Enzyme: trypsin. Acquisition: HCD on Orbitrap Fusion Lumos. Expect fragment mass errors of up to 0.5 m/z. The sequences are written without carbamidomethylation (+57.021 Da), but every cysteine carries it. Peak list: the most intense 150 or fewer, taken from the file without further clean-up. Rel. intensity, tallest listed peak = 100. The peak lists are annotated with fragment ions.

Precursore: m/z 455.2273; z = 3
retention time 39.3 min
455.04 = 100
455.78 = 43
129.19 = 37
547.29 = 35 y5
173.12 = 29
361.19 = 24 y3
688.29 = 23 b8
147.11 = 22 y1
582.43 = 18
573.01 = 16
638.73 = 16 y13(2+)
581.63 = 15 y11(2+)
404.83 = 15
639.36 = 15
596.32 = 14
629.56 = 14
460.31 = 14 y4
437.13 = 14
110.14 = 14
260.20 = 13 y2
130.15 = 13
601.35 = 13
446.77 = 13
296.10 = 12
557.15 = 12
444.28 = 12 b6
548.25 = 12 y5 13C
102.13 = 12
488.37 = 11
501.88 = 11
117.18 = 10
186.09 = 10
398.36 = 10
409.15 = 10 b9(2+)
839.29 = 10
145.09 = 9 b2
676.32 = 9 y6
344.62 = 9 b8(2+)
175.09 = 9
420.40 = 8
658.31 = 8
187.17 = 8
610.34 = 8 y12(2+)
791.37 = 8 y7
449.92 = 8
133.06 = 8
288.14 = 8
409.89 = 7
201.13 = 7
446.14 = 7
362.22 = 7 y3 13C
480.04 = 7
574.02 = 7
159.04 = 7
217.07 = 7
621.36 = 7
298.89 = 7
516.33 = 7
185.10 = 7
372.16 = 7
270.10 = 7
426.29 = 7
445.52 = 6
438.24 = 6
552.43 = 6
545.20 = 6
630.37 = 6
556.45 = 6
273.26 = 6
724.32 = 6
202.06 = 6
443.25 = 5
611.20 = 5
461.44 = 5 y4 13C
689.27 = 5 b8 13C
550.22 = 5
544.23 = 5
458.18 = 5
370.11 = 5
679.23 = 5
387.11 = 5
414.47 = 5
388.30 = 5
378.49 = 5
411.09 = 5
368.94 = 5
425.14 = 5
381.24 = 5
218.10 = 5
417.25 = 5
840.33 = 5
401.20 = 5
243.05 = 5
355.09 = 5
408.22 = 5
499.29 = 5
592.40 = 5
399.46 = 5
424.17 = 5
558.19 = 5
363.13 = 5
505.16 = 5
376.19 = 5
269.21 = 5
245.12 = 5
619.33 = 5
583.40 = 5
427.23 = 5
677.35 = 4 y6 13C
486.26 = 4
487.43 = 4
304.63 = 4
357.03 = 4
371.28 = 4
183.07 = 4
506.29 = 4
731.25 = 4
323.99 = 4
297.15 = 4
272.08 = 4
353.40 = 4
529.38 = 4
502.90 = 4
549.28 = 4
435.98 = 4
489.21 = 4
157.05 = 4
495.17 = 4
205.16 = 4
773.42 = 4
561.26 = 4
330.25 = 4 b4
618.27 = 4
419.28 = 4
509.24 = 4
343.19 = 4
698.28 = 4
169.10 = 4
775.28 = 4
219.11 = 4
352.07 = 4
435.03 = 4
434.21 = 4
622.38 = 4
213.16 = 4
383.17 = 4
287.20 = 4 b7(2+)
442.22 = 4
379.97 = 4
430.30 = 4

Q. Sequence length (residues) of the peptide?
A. 14 amino acid residues.

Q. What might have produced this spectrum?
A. SGGKGGEDESVTLK
Conf.: 99%
Also possible: n/a

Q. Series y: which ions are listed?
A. y1, y2, y3, y4, y5, y6, y7, y11, y12 and y13.